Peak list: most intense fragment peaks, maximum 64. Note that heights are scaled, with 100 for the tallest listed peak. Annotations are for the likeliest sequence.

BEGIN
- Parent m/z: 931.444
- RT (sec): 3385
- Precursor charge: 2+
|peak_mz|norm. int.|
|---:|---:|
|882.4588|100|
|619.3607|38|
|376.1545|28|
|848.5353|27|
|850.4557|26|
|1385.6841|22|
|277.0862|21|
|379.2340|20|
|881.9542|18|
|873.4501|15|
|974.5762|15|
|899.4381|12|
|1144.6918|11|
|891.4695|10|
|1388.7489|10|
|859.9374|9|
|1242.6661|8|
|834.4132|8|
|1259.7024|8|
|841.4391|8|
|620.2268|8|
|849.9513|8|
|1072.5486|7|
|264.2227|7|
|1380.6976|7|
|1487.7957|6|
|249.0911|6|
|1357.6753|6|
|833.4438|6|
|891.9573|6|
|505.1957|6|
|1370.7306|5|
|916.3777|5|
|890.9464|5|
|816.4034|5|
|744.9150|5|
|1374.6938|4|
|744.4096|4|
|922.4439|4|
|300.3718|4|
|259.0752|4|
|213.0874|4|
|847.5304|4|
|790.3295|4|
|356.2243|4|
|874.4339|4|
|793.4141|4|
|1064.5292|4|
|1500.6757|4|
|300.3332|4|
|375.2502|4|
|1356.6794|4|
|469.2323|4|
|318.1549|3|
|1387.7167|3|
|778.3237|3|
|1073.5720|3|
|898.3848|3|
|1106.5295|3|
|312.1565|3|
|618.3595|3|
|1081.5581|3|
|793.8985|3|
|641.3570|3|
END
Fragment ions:
264.2227,y2 +IK(+4)
619.3607,y5 +PEE
848.5353,y7 +PK(+4)
1072.5486,y9 +GS(ph)
1242.6661,y11 +GL
1357.6753,y12 +D
793.4141,y14^2 +VE
277.0862,b2 +M(ox)E
376.1545,b3 +V
505.1957,b4 +E
620.2268,b5 +D
790.3295,b7 +GL
375.2502,y3-18
974.5762,y9-98
1144.6918,y11-98
1259.7024,y12-98
1388.7489,y13-98
744.4096,y14-98^2
213.0874,b2-64
259.0752,b2-18
312.1565,b3-64
916.3777,b9-98
1500.6757,b14-98
249.0911,a2
882.4588,prec-98^2
899.4381,prec-64^2
922.4439,prec-18^2
469.2323,internal-PEEI
744.9150,y14-98^2 M+1
Peptide candidates:
- M(ox)EVEDGLGS(ph)PK(+4)PEEIK(+4) (almost certain, 99%)
Calculated mass: 1860.8668 Da; Explained intensity: 60%; Bonds covered: 8 of 15; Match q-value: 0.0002; Organism: Homo sapiens; Stretches of unproven order: M1-E2, G6-L7, G8-S9, P10-K11, P12-E14, I15-K16

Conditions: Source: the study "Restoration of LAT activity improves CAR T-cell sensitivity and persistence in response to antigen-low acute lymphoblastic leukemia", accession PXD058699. Sampled organism(s): Homo sapiens. Conditions of this sample: strain: Jurkat (CD22BBz CAR clone) co-incubated with NALM6; material: cells; time: 15 min co-incubation; extract: phosphopeptides (TiO2 and Fe-NTA enrichment); fraction: high pH fraction 11. Enzymatic digestion was performed using trypsin. Instrument = Q Exactive HF-X; fragmentation = HCD.